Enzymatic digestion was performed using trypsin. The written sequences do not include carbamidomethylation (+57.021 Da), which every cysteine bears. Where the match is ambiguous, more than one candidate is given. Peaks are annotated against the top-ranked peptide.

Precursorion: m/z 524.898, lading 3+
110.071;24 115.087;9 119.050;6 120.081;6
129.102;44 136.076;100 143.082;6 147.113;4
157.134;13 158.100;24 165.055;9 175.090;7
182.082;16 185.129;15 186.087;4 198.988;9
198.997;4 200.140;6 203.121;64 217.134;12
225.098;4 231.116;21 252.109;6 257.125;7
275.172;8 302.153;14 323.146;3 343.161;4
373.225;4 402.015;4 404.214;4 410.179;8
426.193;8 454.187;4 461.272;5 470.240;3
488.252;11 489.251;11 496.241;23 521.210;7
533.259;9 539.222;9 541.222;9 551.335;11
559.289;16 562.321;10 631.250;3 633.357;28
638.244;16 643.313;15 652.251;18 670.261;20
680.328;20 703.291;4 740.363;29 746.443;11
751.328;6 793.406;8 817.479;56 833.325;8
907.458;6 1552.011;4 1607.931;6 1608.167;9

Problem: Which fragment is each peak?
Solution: [(110.071, "imm. H"), (120.081, "imm. F"), (136.076, "imm. Y"), (175.090, "a2"), (182.082, "y1"), (323.146, "int ANH"), (373.225, "int PFK"), (410.179, "int ANHS"), (426.193, "a4"), (454.187, "b4"), (488.252, "int PFKD"), (496.241, "y4"), (539.222, "b9++"), (541.222, "b5"), (559.289, "int PFKDA"), (643.313, "y5"), (652.251, "b6-H2O"), (670.261, "b6"), (740.363, "y6"), (833.325, "b7")]

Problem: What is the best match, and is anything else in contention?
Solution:
1. MANHSEYPFKDAY [0.99]
Another precursor seems to contribute: AANLFEEAGK (2+, m/z 525.27): b2 143.082, y1 147.113, b3 257.125, y3 275.172, y4 404.214, y5 533.259, y6 680.328, y7 793.406, y8 907.458